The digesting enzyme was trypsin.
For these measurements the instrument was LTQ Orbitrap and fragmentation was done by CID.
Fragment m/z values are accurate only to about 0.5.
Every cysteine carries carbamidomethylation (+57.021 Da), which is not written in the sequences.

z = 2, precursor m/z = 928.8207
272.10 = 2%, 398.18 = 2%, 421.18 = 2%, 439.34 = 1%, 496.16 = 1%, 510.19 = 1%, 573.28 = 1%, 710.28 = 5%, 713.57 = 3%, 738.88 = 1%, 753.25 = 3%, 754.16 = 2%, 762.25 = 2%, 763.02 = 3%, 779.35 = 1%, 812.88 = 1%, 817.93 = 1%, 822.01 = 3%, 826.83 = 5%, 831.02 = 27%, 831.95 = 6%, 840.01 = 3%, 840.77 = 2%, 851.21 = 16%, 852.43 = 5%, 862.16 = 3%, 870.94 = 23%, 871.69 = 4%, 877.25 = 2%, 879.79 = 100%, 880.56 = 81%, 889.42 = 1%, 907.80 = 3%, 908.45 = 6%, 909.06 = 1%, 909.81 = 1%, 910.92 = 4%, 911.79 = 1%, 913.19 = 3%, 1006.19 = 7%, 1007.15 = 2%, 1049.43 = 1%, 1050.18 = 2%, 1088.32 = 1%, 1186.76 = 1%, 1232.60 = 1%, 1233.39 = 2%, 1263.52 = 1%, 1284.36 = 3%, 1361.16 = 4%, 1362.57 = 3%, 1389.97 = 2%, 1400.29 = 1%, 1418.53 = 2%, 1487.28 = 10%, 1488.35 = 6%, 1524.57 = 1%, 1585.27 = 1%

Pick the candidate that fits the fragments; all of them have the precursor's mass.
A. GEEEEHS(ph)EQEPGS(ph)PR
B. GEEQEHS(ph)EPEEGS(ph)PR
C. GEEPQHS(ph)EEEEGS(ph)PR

B fits best. Matched b and y ions stand at 8 for A, 14 for B and 8 for C.

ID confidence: 99%
What each peak is: 879.79 [precursor-H3PO4^2]; 851.21 [y7]; 1487.28 [b13-H3PO4]; 1006.19 [b8]; 1488.35 [b13-H3PO4 M+1]; 710.28 [b6]; 826.83 [y13-H2O^2]; 753.25 [y7-H3PO4]; 1284.36 [y10]; 398.18 [y4-H3PO4]; 762.25 [y12-H2O^2]; 1007.15 [b8 M+1]; 272.10 [y2]; 1418.53 [b12]